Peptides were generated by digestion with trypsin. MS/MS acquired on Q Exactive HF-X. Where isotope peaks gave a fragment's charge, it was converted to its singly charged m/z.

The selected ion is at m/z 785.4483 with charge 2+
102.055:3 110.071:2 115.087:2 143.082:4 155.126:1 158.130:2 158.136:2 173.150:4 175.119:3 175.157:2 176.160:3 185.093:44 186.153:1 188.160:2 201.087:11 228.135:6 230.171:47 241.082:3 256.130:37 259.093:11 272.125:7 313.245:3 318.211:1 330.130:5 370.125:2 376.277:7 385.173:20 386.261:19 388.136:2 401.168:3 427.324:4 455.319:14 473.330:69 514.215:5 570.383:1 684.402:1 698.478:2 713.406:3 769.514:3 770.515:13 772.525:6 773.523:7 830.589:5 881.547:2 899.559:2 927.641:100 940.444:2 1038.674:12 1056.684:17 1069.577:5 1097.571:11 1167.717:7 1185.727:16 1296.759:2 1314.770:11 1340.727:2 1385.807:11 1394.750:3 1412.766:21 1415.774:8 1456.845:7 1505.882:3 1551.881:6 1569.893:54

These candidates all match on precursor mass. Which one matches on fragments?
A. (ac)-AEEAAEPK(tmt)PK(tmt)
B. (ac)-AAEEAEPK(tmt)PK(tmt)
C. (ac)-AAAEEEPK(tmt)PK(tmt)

C = (ac)-AAAEEEPK(tmt)PK(tmt).

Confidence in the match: very strong
Matched peaks: 376.28: y1, 473.33: y2, 830.59: y3, 927.64: y4, 1056.68: y5, 1185.73: y6, 1314.77: y7, 1385.81: y8, 1456.85: y9, 185.09: b2, 256.13: b3, 385.17: b4, 514.22: b5, 1097.57: b8, 455.32: y2-18, 1038.67: y5-18, 1167.72: y6-18, 1296.76: y7-18, 684.40: y8-18^2, 228.14: a3, 1069.58: a8, 1569.89: prec, 115.09: internal-AA-28, 143.08: internal-AA, 201.09: internal-AE, 241.08: internal-EE-18, 259.09: internal-EE, 272.13: internal-AAE, 330.13: internal-AEE, 370.13: internal-EEE-18, 388.14: internal-EEE, 401.17: internal-AAEE, 713.41: internal-EEPK(tmt), 102.06: Imm-E, 230.17: whole tag